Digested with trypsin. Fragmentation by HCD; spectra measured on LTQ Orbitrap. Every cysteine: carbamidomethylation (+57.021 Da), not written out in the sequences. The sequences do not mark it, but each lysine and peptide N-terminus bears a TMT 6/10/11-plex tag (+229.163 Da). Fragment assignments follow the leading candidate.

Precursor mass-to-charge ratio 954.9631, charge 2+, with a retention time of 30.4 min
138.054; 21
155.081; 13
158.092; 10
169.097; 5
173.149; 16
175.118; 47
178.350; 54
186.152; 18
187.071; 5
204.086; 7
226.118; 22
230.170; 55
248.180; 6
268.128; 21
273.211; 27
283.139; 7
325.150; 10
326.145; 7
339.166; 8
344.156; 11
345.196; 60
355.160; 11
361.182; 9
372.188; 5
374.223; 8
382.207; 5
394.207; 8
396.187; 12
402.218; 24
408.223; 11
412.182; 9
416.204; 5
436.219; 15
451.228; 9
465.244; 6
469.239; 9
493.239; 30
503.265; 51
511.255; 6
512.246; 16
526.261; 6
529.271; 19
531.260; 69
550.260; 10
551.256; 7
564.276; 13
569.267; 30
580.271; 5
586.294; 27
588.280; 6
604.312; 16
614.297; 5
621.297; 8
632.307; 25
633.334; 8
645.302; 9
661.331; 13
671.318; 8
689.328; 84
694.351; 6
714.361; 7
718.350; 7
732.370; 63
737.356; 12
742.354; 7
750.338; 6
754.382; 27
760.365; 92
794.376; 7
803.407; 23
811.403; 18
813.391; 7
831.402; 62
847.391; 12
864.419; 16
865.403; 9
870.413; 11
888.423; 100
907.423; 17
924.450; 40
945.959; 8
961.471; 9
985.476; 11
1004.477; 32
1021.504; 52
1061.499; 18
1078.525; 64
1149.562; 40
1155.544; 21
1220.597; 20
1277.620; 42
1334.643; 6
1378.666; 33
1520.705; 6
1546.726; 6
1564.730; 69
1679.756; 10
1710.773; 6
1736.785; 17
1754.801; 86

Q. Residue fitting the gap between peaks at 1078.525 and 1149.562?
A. gap=71.037; residue=alanine (A); residue mass=71.037

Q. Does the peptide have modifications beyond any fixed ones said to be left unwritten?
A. Nope.

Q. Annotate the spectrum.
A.
175.118	y1 +R
361.182	y3 +GE
529.271	y5 +PA
586.294	y6 +G
924.450	y10
1021.504	y11 +P
511.255	y11 2+
1078.525	y12 +G
1149.562	y13 +A
1220.597	y14 +A
1277.620	y15 +G
1378.666	y16 +T
1564.730	y18 +GE
345.196	b1 +D
402.218	b2 +G
531.260	b3 +E
632.307	b4 +T
689.328	b5 +G
760.365	b6 +A
831.402	b7 +A
888.423	b8 +G
985.476	b9 +P
158.092	y1-NH3
344.156	y3-NH3
512.246	y5-NH3
569.267	y6-NH3
907.423	y10-NH3
1004.477	y11-NH3
1061.499	y12-NH3
1546.726	y18-H2O
614.297	b4-H2O
671.318	b5-H2O
742.354	b6-H2O
813.391	b7-H2O
870.413	b8-H2O
374.223	a2
503.265	a3
604.312	a4
661.331	a5
732.370	a6
803.407	a7
945.959	parent-H2O 2+
155.081	GP internal
169.097	PA internal
187.071	GE internal
226.118	AGP internal
283.139	GPAG internal
339.166	PGPS internal
355.160	PAGE internal
396.187	PGPSG internal
436.219	PPGPS internal
493.239	PPGPSG internal
230.170	intact tag

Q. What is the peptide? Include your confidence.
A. {"DGETGAAGPPGPSGPAGER": "99%"}

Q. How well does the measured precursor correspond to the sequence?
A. theoretical_mz=954.9661; error=-3.1 ppm.

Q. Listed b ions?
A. b1, b2, b3, b4, b5, b6, b7, b8 and b9.